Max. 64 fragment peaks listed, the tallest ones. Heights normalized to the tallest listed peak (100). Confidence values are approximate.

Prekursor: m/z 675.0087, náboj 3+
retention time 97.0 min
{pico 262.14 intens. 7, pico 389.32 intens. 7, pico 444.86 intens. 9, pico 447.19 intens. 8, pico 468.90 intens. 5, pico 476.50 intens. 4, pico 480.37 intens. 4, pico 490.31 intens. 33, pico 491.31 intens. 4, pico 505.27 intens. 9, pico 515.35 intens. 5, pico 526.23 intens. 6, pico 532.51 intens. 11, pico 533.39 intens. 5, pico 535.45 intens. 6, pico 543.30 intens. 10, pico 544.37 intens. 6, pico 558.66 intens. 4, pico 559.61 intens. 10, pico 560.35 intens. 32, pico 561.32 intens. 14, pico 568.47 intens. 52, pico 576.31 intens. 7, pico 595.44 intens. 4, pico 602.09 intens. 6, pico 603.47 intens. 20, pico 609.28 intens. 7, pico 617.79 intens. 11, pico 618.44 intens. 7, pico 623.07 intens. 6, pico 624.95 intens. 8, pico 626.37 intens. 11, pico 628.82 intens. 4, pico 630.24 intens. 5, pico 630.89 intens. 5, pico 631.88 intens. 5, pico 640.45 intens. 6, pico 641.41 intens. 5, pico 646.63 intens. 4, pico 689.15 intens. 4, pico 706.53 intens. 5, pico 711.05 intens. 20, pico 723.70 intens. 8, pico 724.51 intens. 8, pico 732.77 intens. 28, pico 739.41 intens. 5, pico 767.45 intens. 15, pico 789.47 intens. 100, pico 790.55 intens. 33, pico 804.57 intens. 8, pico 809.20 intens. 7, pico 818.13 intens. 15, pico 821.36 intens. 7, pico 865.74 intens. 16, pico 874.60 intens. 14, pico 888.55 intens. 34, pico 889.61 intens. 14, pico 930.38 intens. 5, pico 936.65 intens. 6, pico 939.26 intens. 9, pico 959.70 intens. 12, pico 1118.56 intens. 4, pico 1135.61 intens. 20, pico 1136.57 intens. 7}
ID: FNNAINFDQAVDALTIEK - 0.99
Chemical formula: C90H139N23O30
Calculated monoisotopic mass: 2022.0058 Da
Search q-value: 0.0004
Protein: Membrane protein P80 (mhp363, Q600U1)
Position in protein: 192-209
Observed mass: 2022.004 Da
Order not fixed by the main ion series: F1-N2, N3-A4, N6-F7, D8-Q9, D12-A13
What each peak is:
{pico 262.14 intens. 7 (b2), pico 389.32 intens. 7 (y3), pico 444.86 intens. 9 (y8++), pico 447.19 intens. 8 (b4), pico 468.90 intens. 5 (unassigned), pico 476.50 intens. 4 (unassigned), pico 480.37 intens. 4 (y9++), pico 490.31 intens. 33 (y4), pico 491.31 intens. 4 (y4 isotope), pico 505.27 intens. 9 (unassigned), pico 515.35 intens. 5 (unassigned), pico 526.23 intens. 6 (unassigned), pico 532.51 intens. 11 (unassigned), pico 533.39 intens. 5 (unassigned), pico 535.45 intens. 6 (unassigned), pico 543.30 intens. 10 (b5-NH3), pico 544.37 intens. 6 (unassigned), pico 558.66 intens. 4 (unassigned), pico 559.61 intens. 10 (b10-H2O++), pico 560.35 intens. 32 (b5), pico 561.32 intens. 14 (b5 isotope), pico 568.47 intens. 52 (b10++), pico 576.31 intens. 7 (unassigned), pico 595.44 intens. 4 (unassigned), pico 602.09 intens. 6 (y11++), pico 603.47 intens. 20 (y5), pico 609.28 intens. 7 (unassigned), pico 617.79 intens. 11 (b11++), pico 618.44 intens. 7 (unassigned), pico 623.07 intens. 6 (unassigned), pico 624.95 intens. 8 (unassigned), pico 626.37 intens. 11 (unassigned), pico 628.82 intens. 4 (unassigned), pico 630.24 intens. 5 (unassigned), pico 630.89 intens. 5 (unassigned), pico 631.88 intens. 5 (unassigned), pico 640.45 intens. 6 (unassigned), pico 641.41 intens. 5 (unassigned), pico 646.63 intens. 4 (unassigned), pico 689.15 intens. 4 (unassigned), pico 706.53 intens. 5 (unassigned), pico 711.05 intens. 20 (b13++), pico 723.70 intens. 8 (unassigned), pico 724.51 intens. 8 (unassigned), pico 732.77 intens. 28 (y13++), pico 739.41 intens. 5 (unassigned), pico 767.45 intens. 15 (b14++), pico 789.47 intens. 100 (y7), pico 790.55 intens. 33 (y7 isotope), pico 804.57 intens. 8 (unassigned), pico 809.20 intens. 7 (unassigned), pico 818.13 intens. 15 (b15++), pico 821.36 intens. 7 (b7), pico 865.74 intens. 16 (b16-H2O++), pico 874.60 intens. 14 (b16++), pico 888.55 intens. 34 (y8), pico 889.61 intens. 14 (y8 isotope), pico 930.38 intens. 5 (unassigned), pico 936.65 intens. 6 (unassigned), pico 939.26 intens. 9 (b17++), pico 959.70 intens. 12 (y9), pico 1118.56 intens. 4 (b10-NH3), pico 1135.61 intens. 20 (b10), pico 1136.57 intens. 7 (b10 isotope)}

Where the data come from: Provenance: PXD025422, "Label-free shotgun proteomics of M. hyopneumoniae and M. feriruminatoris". The study's record names Mesomycoplasma hyopneumoniae 232 and Mycoplasma feriruminatoris. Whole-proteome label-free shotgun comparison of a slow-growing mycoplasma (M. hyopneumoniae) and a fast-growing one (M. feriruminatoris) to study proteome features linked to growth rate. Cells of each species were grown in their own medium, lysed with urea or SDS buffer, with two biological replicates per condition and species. Recorded for this sample: strain: 232; material: cells; medium: Hayflick medium without glucose with 0.5% sodium pyruvate; time: 48 h growth. Protein digestion was performed with trypsin. Acquisition: CID on LTQ Orbitrap Velos. Fragments were measured at unit resolution, so match them within 0.5 m/z.